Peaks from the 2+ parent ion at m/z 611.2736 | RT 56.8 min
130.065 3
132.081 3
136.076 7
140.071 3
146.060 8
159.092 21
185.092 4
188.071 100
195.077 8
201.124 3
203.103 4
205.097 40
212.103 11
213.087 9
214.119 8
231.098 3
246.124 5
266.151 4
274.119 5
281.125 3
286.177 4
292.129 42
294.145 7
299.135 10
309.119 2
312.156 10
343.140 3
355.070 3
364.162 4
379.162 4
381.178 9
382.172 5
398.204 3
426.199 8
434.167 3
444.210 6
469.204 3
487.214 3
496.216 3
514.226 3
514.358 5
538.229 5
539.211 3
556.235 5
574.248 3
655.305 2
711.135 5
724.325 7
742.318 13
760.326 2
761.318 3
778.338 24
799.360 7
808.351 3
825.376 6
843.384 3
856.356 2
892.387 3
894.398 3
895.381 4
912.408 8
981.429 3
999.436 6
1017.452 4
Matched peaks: 159.092 [immonium W], 201.124 [TV internal], 203.103 [a2], 205.097 [y1], 212.103 [NP internal], 213.087 [b2-H2O], 214.119 [VN internal], 231.098 [b2], 274.119 [y2-H2O], 281.125 [PNS-H2O internal], 292.129 [y2], 299.135 [PNS internal], 312.156 [b3-H2O], 379.162 [y3], 426.199 [b4-H2O], 444.210 [b4], 487.214 [PNSTS internal], 574.248 [PNSTSS internal], 655.305 [b6], 724.325 [b7-H2O], 760.326 [y7-H2O], 761.318 [y7-NH3], 778.338 [y7], 825.376 [b8-H2O], 843.384 [b8], 892.387 [y8], 912.408 [b9-H2O], 999.436 [b10-H2O], 1017.452 [b10]
Suggested sequence: ETVNPNSTSSW [99%]
PTMs: none; Chemical formula: C51H76N14O21; Calculated mass: 1220.5309 Da; Share of listed intensity explained: 50%; Cleavages seen: 7 of 10; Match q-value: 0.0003; Protein match: Mitogen-activated protein kinase kinase kinase kinase 3 (MAP4K3, Q8IVH8); Position in protein: 755-765; Protein's organism: Homo sapiens; Stretches of unproven order: E1-T2, P5-N6, S7-T8

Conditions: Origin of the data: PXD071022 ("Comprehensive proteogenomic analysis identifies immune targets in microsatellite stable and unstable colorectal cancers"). The sample was taken from Homo sapiens. Recorded for this sample: material: primary tumor tissue (large intestine); clinical group: colorectal adenocarcinoma; extract: HLA class I peptides (W6/32 immunoprecipitation). The peptides under study were measured in the absence of a protease digestion step. Acquisition instrument: Orbitrap Ascend.